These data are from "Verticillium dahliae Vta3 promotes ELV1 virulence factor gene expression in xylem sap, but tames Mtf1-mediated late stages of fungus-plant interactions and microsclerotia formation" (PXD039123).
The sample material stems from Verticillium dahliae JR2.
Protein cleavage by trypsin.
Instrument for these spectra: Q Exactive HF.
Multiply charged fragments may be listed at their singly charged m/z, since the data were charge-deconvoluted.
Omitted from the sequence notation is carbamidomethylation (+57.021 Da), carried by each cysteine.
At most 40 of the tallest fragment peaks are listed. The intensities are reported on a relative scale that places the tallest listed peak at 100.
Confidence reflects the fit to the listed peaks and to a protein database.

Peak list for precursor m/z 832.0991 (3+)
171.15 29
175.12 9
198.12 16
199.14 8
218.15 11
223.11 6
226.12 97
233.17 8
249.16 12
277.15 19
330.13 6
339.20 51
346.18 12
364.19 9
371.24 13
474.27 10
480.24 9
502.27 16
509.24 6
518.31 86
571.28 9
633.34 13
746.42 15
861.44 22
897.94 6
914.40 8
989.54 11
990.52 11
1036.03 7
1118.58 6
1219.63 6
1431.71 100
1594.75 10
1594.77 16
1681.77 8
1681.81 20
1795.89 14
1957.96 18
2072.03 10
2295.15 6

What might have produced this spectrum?
  VVPQLYLSYPDTEKDIDFPVR [99%]

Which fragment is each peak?
  1431.71 y12
  226.12 int PQ
  518.31 y4
  339.20 int PQL
  171.15 a2
  861.44 y7
  1681.81 y14
  277.15 int LY
  1957.96 y16
  1594.77 y13
  502.27 int PQLY
  198.12 int PQ-CO
  746.42 y6
  371.24 y3
  633.34 y5
  249.16 int LY-CO
  346.18 int YLS-H2O
  989.54 y8
  364.19 int YLS
  175.12 y1
  199.14 b2
  1036.03 y17++
  1219.63 y10
  1118.58 y9
  897.94 y15++

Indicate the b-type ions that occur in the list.
b2.